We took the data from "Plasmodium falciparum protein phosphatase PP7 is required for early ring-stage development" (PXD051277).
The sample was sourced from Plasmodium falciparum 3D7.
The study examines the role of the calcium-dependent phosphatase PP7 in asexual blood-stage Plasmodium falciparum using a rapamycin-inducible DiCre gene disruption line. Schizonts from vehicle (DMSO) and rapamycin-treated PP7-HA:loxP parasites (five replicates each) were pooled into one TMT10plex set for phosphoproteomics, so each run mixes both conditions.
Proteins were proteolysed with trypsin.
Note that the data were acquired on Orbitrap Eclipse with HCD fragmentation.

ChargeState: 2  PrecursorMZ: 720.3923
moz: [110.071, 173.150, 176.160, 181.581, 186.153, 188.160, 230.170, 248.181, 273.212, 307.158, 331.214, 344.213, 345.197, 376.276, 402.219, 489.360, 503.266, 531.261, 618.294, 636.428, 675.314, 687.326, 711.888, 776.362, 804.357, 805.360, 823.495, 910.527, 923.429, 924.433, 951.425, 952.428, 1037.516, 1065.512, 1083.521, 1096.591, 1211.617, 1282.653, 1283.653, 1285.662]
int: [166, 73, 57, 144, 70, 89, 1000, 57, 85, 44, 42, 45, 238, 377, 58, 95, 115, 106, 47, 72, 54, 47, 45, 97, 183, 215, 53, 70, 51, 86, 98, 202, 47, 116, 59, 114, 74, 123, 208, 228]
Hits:
- (+229.16)-DGESGEFLK(+229.16): 0.99
Modifications: a TMT 6/10/11-plex tag on the N-terminus and a TMT 6/10/11-plex tag on K9
Elemental formula: C58[13C]8H104N12[15N]2O21
Intensity explained: 50%
Bond coverage: 8 of 8
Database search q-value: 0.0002
Source protein: High molecular weight rhoptry protein 3 (RhopH3, Q8I395)
Taxon: Plasmodium falciparum
Residues the ladder does not order: none
Fragment ions: intact tag (230.170), y1 (376.276), b1 (345.197), b6 (804.357), a3 (503.266), b3 (531.261), b7 (951.425), a6 (776.362), y2 (489.360), y3 (636.428), b2 (402.219), b5 (675.314), a7 (923.429), b4 (618.294)